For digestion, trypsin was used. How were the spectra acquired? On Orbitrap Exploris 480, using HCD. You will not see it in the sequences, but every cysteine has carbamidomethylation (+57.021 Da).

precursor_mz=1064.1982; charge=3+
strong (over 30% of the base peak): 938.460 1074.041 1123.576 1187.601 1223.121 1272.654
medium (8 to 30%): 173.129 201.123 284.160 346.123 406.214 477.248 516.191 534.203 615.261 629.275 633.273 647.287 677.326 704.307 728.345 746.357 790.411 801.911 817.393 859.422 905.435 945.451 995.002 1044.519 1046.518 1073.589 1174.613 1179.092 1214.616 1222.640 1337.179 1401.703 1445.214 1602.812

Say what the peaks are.
y3 +MQK: 406.214
y4 +A: 477.248
y6 +AE: 677.326
y7 +I: 790.411
y8 +D: 905.435
y11 +VGL: 1174.613
y15: 1602.812
y15^2+: 801.911
y16^2+ +N[Deamidated]: 859.422
y18^2+ +SA: 938.460
y19^2+ +I: 995.002
y21^2+ +GT: 1074.041
y22^2+ +V: 1123.576
y23^2+ +Q: 1187.601
y24^2+ +A: 1223.121
y25^2+ +V: 1272.654
y26^2+ +E: 1337.179
y27^2+ +E: 1401.703
y28^2+ +S: 1445.214
b2 +IS: 201.123
b6: 647.287
b7 +V: 746.357
b8 +A: 817.393
b9 +Q: 945.451
b10 +V: 1044.519
y23-17^2+: 1179.092
y24-17^2+: 1214.616
b3-18: 284.160
b6-18: 629.275
b7-18: 728.345
a2: 173.129
int(SEE): 346.123

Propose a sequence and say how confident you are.
ISTSEEVAQVGTISAN[Deamidated]GDKQVGLDIAEAMQK (confidence 0.98)